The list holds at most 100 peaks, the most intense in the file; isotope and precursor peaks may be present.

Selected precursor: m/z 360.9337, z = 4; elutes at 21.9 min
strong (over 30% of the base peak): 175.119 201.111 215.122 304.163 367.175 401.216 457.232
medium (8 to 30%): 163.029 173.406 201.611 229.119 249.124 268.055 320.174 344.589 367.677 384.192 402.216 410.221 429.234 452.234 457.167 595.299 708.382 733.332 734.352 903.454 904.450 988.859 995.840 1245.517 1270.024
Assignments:
* 401.22 = y3
* 457.23 = b3
* 201.11 = y3²⁺
* 367.18 = b5²⁺
* 175.12 = y1
* 304.16 = y2
* 402.22 = y3 isotope
* 595.30 = y5
* 903.45 = b7
* 367.68 = b5²⁺ isotope
* 320.17 = b2
* 904.45 = b7 isotope
* 229.12 = b3²⁺
* 384.19 = y3-NH3
* 733.33 = b5
* 429.23 = a3
* 452.23 = b7²⁺
* 708.38 = y6
* 201.61 = y3²⁺ isotope
Ranked matches:
  RYHFELGHPER, 99%
Modified residues: none | Elemental formula: C65H93N21O17 | Theoretical neutral mass: 1439.7058 Da | Precursor mass error: -0.1 ppm | Share of listed intensity explained: 76% | Bond coverage: 8 of 10 | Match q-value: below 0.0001 | Organism: Ferrimicrobium acidiphilum

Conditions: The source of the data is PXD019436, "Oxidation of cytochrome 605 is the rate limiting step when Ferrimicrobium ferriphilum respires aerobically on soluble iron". The sample derives from Ferrimicrobium acidiphilum DSM 19497. Conditions of this sample: strain: DSM 19497; material: cells. The protease used was trypsin. How were the spectra acquired? On Orbitrap Fusion, using HCD.